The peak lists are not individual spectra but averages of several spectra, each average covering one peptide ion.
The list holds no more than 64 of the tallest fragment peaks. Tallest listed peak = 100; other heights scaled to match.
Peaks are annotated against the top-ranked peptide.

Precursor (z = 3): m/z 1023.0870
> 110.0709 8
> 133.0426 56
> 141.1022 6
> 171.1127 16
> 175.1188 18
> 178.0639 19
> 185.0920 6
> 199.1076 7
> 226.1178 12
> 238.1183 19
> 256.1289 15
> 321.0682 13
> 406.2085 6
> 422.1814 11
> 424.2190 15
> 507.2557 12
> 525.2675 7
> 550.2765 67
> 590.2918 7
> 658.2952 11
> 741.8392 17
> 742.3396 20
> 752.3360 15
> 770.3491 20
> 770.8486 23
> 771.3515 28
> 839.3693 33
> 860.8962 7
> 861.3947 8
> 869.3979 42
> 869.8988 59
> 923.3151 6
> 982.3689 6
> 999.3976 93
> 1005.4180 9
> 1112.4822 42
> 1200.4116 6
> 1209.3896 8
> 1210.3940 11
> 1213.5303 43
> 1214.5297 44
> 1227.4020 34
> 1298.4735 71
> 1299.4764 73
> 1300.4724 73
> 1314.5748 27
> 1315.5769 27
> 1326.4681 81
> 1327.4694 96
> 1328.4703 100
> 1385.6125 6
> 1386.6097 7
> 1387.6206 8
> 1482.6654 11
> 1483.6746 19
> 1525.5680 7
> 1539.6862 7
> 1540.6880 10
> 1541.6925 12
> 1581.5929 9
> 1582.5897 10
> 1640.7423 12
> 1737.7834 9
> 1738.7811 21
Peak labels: 175.1188 -> y1 +R; 422.1814 -> y3 +SC(+57.02); 550.2765 -> y4 +K; 752.3360 -> y6 +SD; 839.3693 -> y7 +S; 999.3976 -> y8 +C(+57.02); 1112.4822 -> y9 +I; 1213.5303 -> y10 +T; 1314.5748 -> y11 +T; 1385.6125 -> y12 +A; 1482.6654 -> y13 +P; 741.8392 -> y13(2+); 1539.6862 -> y14 +G; 770.3491 -> y14(2+); 1640.7423 -> y15 +T; 1737.7834 -> y16 +P; 869.3979 -> y16(2+); 982.3689 -> y8-17; 226.1178 -> internal GPA; 238.1183 -> internal PTG-18; 256.1289 -> internal PTG; 424.2190 -> internal PTGPA; 525.2675 -> internal PTGPAT; 133.0426 -> immonium C(cam); 742.3396 -> y13(2+) 13C; 770.8486 -> y14(2+) 13C; 771.3515 -> y14(2+) 13C2; 869.8988 -> y16(2+) 13C; 1214.5297 -> y10 13C; 1315.5769 -> y11 13C; 1386.6097 -> y12 13C; 1387.6206 -> y12 13C2; 1483.6746 -> y13 13C; 1540.6880 -> y14 13C; 1541.6925 -> y14 13C2
Candidates:
- M(+15.99)DC(+57.02)C(+57.02)ASRSC(+57.02)SVPTGPATTIC(+57.02)SSDKSC(+57.02)R: 0.99
Modified residues: oxidation on M1, carbamidomethylation on C3, carbamidomethylation on C4, carbamidomethylation on C9, carbamidomethylation on C20 and carbamidomethylation on C26
Theoretical neutral mass: 3066.2392 Da
Bond coverage: 14 of 26
Species: Homo sapiens
Order not fixed by the main ion series: M1-V11, S22-D23, S25-C26

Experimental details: Organism of origin: Homo sapiens. The spectra were recorded with HCD fragmentation.